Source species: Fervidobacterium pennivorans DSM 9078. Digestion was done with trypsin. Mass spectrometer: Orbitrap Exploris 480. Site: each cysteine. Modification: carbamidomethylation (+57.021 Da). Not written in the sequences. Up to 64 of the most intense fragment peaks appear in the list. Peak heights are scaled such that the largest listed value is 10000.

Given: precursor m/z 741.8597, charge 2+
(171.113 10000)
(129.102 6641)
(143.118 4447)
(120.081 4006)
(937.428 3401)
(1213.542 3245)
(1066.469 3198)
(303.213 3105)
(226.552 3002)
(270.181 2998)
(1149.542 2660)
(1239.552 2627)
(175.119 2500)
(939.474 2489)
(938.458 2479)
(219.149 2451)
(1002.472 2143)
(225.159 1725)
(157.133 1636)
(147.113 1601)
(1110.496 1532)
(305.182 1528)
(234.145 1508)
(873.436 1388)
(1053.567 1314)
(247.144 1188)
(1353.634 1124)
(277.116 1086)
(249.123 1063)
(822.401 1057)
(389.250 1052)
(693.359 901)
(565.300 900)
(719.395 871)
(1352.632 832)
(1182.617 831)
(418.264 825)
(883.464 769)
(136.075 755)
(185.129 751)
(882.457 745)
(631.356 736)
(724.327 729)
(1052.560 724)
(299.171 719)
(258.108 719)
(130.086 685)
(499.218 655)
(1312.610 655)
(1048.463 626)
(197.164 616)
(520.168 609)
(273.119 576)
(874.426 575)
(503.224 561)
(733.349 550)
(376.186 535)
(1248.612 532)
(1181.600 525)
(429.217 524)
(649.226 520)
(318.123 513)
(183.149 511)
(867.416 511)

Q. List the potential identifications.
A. VAVFEDEQM[Oxidation]IASK
Chance of being right: 0.99

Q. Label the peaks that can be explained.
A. 147.113 -> y1 | 234.145 -> y2 | 305.182 -> y3 | 418.264 -> y4 | 565.300 -> y5 | 693.359 -> y6 | 822.401 -> y7 | 937.428 -> y8 | 1066.469 -> y9 | 1213.542 -> y10 | 1312.610 -> y11 | 171.113 -> b2 | 270.181 -> b3 | 129.102 -> y1-H2O | 130.086 -> y1-NH3 | 873.436 -> y8-CH4SO | 1002.472 -> y9-CH4SO | 1048.463 -> y9-H2O | 1149.542 -> y10-CH4SO | 1248.612 -> y11-CH4SO | 143.118 -> a2 | 733.349 -> prec-NH3 2+ | 157.133 -> int(IA-CO) | 185.129 -> int(IA) | 219.149 -> int(VF-CO) | 247.144 -> int(VF) | 249.123 -> int(FE-CO) | 258.108 -> int(EQ) | 277.116 -> int(FE) | 376.186 -> int(VFE) | 520.168 -> int(DEQM[Oxidation]) | 120.081 -> imm F

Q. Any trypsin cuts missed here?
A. It has none.

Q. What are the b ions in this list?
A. b2 and b3.